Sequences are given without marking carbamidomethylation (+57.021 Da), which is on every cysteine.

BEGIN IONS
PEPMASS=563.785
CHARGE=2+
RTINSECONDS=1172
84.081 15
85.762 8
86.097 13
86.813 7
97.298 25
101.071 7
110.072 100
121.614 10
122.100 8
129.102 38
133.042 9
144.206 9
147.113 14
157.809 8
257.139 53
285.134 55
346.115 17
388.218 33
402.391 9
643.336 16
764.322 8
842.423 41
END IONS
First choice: HFGAAPGTPGSK
Certainty: 0.90
Formula: C50H75N15O15
Calculated monoisotopic mass: 1125.5567 Da
Explained intensity: 72%
Taxon: Toxoplasma gondii
Order not fixed by the main ion series: H1-F2, G3-A5, P6-T8, P9-S11
Marked peaks: 84.081 Imm-K-NH3 | 110.072 Imm-H | 129.102 y1-H2O+ | 147.113 y1+ | 257.139 a2+ | 285.134 b2+ | 388.218 y4+ | 643.336 y7+ | 842.423 y10+

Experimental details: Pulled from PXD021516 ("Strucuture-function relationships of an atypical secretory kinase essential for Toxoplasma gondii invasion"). This sample is of Toxoplasma gondii GT1 origin. The protease used was trypsin. The instrument was Q Exactive Plus.